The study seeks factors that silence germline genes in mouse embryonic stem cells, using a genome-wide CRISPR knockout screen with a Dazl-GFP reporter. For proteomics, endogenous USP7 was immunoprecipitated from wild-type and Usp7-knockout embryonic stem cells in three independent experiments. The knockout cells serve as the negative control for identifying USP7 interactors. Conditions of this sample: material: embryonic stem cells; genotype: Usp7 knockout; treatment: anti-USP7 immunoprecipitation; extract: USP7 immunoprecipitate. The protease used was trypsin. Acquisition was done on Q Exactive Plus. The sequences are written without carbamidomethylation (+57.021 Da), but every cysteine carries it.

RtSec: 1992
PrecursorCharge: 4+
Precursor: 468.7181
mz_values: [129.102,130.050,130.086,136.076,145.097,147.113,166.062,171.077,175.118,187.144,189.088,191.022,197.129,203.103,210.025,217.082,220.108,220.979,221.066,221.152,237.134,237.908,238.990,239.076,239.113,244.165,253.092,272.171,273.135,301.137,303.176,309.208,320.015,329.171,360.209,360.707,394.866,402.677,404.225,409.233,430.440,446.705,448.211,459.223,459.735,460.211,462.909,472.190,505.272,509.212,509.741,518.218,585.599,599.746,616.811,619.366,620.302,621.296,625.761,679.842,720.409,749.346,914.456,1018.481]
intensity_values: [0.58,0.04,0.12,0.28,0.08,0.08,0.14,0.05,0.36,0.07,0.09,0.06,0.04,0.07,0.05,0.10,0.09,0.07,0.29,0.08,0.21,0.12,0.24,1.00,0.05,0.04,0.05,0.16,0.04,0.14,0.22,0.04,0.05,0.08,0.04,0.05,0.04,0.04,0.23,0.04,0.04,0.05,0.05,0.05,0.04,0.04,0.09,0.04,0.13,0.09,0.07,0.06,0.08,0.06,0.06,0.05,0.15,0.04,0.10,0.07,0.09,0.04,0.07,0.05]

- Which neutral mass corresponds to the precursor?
  1870.843 Da, the result of (m/z minus 1.00728) times 4.

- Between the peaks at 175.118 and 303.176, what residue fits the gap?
  The gap equals 128.058 and corresponds to glutamine (Q), which has a residue mass of 128.059.

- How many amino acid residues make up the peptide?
  Residues: 15.

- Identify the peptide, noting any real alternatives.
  {"VHTEFKDHEEDTTQR": "99%"}

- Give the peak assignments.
  175.118 is y1; 237.134 is b2; 303.176 is y2; 404.225 is y3; 505.272 is y4; 620.302 is y5; 749.346 is y6

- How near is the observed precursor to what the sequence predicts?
  Computed m/z 468.7184, giving -0.7 ppm error.